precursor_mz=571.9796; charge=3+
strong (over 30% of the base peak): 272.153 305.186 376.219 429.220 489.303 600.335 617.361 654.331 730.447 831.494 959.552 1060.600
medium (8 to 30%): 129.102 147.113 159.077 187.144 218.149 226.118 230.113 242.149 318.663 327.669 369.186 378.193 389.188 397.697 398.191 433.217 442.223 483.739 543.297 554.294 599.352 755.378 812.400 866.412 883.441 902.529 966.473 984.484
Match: TGRNPQTGATIQIASAK [almost certain, 99%]
Modified residues: none
Formula: C71H124N24O25
Error: +0.0 ppm
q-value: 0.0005
Neutral mass: 1712.917 Da
Order taken from the database: T1-G2, R3-N4, P5-Q6
Annotated peaks: y1 at 147.113, y2 at 218.149, y3 at 305.186, y4 at 376.219, y5 at 489.303, y6 at 617.361, y7 at 730.447, y8 at 831.494, y9 at 902.529, y10 at 959.552, y11 at 1060.600, b2 at 159.077, b4 at 429.220, b6 at 654.331, b6^2 at 327.669, b7 at 755.378, b7^2 at 378.193, b8 at 812.400, b9 at 883.441, b9^2 at 442.223, b10 at 984.484, y1-H2O at 129.102, y6-H2O at 599.352, y6-NH3 at 600.335, b6-H2O^2 at 318.663, b7-H2O^2 at 369.186, b8-H2O^2 at 397.697, b8-NH3^2 at 398.191, b9-NH3 at 866.412, b9-H2O^2 at 433.217, b10-H2O at 966.473, b10-H2O^2 at 483.739, int. PQ at 226.118, int. QT at 230.113, int. IQ at 242.149

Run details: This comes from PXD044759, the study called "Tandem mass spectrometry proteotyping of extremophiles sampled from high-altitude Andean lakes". Cells grown in liquid culture; proteins loaded on SP3 beads, reduced, alkylated and trypsin-digested; peptides analysed by shotgun LC-MS/MS on a Q Exactive HF. Sample conditions: organism: unclassified Chromatiaceae bacterium; strain: isolate SS13; material: cells. Proteins were cut into peptides with trypsin. Data acquired on Q Exactive HF.